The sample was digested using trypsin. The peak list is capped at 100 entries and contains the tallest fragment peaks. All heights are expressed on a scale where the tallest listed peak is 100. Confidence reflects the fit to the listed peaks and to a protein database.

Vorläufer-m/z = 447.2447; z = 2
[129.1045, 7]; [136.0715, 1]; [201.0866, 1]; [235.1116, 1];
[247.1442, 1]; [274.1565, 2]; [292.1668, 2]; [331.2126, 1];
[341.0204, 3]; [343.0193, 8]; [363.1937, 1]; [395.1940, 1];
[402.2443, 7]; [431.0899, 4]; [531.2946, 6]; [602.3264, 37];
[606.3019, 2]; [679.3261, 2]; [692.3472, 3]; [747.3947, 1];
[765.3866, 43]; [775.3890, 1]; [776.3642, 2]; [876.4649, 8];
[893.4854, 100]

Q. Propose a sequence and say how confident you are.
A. {"KYAEAVGR": "secure"}

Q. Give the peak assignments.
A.
ion	m/z
internal AE	201.0866
internal YA	235.1116
b2-H2O	274.1565
b2	292.1668
y3	331.2126
b3	363.1937
y4	402.2443
y5	531.2946
y6	602.3264
y7-H2O	747.3947
y7	765.3866
p	893.4854

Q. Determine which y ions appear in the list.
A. y3, y4, y5, y6 and y7.

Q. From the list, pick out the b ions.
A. b2 and b3.

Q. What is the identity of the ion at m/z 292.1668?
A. Ion: b2. m/z: 292.1668. Corresponds to the first 2 residues (KY), charge 1+.